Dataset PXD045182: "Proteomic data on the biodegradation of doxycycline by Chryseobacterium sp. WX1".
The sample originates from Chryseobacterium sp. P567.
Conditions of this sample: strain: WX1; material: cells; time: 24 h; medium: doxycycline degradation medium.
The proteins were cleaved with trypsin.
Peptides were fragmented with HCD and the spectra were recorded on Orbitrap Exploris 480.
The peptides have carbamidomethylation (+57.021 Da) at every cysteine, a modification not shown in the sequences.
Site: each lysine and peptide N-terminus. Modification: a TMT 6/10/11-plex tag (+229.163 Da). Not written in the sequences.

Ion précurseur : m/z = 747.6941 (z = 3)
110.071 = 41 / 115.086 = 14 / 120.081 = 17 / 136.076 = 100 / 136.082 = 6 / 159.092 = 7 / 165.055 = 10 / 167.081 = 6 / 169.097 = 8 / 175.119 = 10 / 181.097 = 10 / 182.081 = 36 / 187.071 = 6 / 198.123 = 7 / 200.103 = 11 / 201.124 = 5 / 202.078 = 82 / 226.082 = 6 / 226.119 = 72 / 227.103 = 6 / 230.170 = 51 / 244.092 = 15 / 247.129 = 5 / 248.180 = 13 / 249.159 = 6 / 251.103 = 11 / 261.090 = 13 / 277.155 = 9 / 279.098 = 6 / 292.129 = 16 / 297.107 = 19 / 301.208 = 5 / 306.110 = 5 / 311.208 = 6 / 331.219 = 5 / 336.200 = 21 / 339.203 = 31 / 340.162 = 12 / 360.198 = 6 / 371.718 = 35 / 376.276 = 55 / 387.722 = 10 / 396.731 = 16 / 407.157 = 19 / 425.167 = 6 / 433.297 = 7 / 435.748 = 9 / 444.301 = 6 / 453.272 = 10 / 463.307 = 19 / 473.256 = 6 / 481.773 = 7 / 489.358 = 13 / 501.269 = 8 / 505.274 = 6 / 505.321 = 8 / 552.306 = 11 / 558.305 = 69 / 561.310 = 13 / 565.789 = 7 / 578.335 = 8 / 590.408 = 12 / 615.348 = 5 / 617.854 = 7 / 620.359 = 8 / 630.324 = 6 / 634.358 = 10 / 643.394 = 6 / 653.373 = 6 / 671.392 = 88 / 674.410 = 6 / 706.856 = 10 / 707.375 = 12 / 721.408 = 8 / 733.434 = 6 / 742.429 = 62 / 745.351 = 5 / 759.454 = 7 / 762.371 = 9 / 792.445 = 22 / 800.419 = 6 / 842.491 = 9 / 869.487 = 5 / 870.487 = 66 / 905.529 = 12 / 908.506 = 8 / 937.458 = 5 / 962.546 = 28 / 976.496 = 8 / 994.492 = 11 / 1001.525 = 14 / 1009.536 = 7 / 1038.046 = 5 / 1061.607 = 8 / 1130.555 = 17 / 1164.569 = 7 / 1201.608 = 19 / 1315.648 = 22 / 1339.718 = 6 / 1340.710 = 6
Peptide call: AAGELAQMEANPQIYQDY (confidence 0.99)
Molecular formula: C95[13C]4H150N23[15N]O33S | Calculated monoisotopic mass: 2240.0622 Da | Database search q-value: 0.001 | Source protein: Toxic anion resistance protein (EU348_14695, A0A411DU48) | Neutral mass: 2240.060 Da | Order not shown by the fragments: A2-E4, E9-A10, P12-Y15
Fragment ions:
  182.081 y1
  297.107 y2
  425.167 y3
  301.208 b1
  558.305 b4
  671.392 b5
  742.429 b6
  870.487 b7
  1001.525 b8
  1201.608 b10
  1315.648 b11
  279.098 y2-H2O
  407.157 y3-H2O
  643.394 a5
  842.491 a7
  339.203 internal-PQI
  340.162 internal-NPQ
  630.324 internal-PQIYQ
  745.351 internal-PQIYQD
  136.076 Y immonium
  230.170 intact tag